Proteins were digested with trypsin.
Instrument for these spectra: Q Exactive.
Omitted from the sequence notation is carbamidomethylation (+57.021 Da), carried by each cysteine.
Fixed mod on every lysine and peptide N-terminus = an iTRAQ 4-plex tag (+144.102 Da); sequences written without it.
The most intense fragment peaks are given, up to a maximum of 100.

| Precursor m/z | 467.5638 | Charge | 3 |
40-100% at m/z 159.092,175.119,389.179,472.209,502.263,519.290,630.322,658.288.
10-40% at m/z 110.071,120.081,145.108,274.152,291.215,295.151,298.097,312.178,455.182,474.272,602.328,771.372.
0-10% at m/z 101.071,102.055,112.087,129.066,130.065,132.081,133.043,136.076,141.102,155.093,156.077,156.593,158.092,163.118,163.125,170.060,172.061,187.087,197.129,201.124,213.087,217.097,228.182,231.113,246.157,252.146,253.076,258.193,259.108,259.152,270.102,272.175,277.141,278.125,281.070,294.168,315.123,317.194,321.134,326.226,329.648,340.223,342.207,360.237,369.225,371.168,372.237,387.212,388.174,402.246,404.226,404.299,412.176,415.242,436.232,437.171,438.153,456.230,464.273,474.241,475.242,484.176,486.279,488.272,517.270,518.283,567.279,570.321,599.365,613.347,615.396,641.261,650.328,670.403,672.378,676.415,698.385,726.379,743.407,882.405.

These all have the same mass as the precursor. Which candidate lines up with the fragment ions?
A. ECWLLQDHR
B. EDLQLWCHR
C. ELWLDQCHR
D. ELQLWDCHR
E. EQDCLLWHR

Option B.

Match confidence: 90%
Fragment ions: immonium Q = 101.07, immonium E = 102.06, immonium H = 110.07, immonium R-17 = 112.09, immonium C(cam) = 133.04, cleaved tag = 145.11, y2^2 = 156.59, y1-17 = 158.09, immonium W = 159.09, y1 = 175.12, a1 = 246.16, internal CH-28 = 270.10, b1 = 274.15, y2-18 = 294.17, y2-17 = 295.15, internal CH = 298.10, y2 = 312.18, y4-17^2 = 321.13, y4^2 = 329.65, b2-18 = 371.17, b2 = 389.18, y3-17 = 455.18, y3 = 472.21, a3 = 474.27, internal WCH = 484.18, b3 = 502.26, a4 = 602.33, b4 = 630.32, y4-17 = 641.26, y4 = 658.29, b5-17 = 726.38, b5 = 743.41, y5 = 771.37, y6-17 = 882.41